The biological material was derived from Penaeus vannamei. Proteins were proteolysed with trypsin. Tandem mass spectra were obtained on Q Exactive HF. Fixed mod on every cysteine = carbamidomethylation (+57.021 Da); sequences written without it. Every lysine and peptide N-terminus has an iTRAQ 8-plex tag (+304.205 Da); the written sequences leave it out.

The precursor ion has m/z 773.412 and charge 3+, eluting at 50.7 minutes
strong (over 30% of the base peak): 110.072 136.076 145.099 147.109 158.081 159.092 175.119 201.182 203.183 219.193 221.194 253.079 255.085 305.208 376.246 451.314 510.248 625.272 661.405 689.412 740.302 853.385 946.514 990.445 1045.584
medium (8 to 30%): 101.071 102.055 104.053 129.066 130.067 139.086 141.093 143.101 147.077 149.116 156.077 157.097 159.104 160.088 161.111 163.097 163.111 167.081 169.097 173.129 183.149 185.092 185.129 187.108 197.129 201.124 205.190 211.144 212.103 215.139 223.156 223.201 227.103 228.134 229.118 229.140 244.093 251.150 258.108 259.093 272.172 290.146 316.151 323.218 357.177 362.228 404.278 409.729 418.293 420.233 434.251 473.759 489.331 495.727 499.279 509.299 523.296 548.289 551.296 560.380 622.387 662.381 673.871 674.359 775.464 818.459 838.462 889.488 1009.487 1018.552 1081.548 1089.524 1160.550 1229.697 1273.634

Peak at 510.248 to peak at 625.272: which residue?
gap=115.024; residue=asparagine (N) with deamidation; residue mass=115.027

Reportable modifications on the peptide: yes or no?
Yes, this peptide has deamidation on N14.

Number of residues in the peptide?
18 amino acid residues.

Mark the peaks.
imm(Q) at 101.071; imm(E) at 102.055; imm(M) at 104.053; imm(H) at 110.072; y1 at 175.119; internal-EQV at 357.177; b1 at 376.246; b2 at 489.331; y8 2+ at 495.727; y4 at 510.248; b3 at 560.380; y5 at 625.272; b4 at 689.412; y6 at 740.302; b5 at 818.459; b13-H2O 2+ at 838.462; y7 at 853.385; b6 at 946.514; y8 at 990.445; b7 at 1045.584; y9 at 1089.524; y10 at 1160.550; b9 at 1229.697; y11 at 1273.634

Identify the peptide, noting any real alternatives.
ALAEEQVIAVHIDN(+0.98)GFMR - 0.99

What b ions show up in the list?
b1, b2, b3, b4, b5, b6, b7 and b9.

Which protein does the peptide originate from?
GMP synthase (glutamine-hydrolyzing) (C7M84_016242, A0A423SNS6), residues 240 to 257.

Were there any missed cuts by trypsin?
No missed sites.

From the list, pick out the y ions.
y1, y4, y5, y6, y7, y8, y9, y10 and y11.